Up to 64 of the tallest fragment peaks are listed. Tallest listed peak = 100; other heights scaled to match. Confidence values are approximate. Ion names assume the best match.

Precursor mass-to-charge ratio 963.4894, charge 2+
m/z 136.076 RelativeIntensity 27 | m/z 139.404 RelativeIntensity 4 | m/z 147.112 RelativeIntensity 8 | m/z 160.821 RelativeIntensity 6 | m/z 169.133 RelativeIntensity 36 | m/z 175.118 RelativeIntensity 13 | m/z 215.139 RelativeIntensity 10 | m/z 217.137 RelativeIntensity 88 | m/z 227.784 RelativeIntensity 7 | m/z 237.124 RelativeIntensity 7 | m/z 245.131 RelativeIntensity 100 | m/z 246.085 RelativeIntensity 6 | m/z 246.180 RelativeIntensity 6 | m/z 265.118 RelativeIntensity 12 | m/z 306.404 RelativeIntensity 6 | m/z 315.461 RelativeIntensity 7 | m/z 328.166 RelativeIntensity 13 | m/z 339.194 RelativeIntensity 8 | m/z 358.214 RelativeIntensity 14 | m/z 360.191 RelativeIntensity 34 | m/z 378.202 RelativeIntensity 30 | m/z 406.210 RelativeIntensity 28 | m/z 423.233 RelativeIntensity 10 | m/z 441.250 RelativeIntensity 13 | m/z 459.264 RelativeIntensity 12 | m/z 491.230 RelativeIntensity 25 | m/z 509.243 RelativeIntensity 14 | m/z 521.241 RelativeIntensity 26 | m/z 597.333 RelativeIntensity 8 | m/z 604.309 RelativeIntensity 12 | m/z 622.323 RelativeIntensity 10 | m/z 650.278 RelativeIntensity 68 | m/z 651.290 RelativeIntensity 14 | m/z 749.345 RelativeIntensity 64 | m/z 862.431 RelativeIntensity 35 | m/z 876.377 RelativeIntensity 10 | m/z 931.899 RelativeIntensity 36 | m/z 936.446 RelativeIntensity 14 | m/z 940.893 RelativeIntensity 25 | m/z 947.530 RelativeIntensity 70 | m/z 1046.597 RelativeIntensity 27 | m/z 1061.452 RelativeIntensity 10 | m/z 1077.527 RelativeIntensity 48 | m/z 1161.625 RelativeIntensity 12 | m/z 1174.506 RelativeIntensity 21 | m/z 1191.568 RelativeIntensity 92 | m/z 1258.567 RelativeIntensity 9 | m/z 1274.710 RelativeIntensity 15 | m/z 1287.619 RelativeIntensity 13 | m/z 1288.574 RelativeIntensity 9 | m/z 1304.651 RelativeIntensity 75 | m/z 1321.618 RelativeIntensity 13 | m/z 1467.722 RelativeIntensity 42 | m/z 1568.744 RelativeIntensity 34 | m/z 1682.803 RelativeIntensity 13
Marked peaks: 147.112 y1+ +K, 246.180 y2+ +V, 406.210 y3+ +C[Carbamidomethyl], 521.241 y4+ +D, 650.278 y5+ +E, 749.345 y6+ +V, 862.431 y7+ +L, 1077.527 y9+ +NT, 1191.568 y10+ +N, 1304.651 y11+ +L, 1467.722 y12+ +Y, 1568.744 y13+ +T, 245.131 b2+ +IM, 358.214 b3+ +L, 459.264 b4+ +T, 622.323 b5+ +Y, 1287.619 y11-NH3+, 441.250 b4-H2O+, 604.309 b5-H2O+, 217.137 a2+, 215.139 internal-LT, 237.124 internal-TY-CO, 265.118 internal-TY, 360.191 internal-LTY-H2O, 378.202 internal-LTY, 509.243 internal-MLTY, 136.076 imm Y
Best match: IMLTYLNNTLVEDC[Carbamidomethyl]VK, probability 0.99
PTMs: carbamidomethylation on C14
Calculated monoisotopic mass: 1924.9638 Da
Precursor mass error: +0.2 ppm
Bond coverage: 13 of 15
Protein's organism: Homo sapiens
Measured neutral mass: 1924.964 Da
Residues whose order the peaks leave open: I1-M2, N8-T9

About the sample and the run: The specimen is from Homo sapiens. The sample: material: peripheral blood mononuclear cell nuclear extract; treatment: none (nuclear proteome); extract: nuclear extract, FASP digest; method: label-free, SAX fractionation; fraction: SAX pH 6. Fragmentation mode: HCD.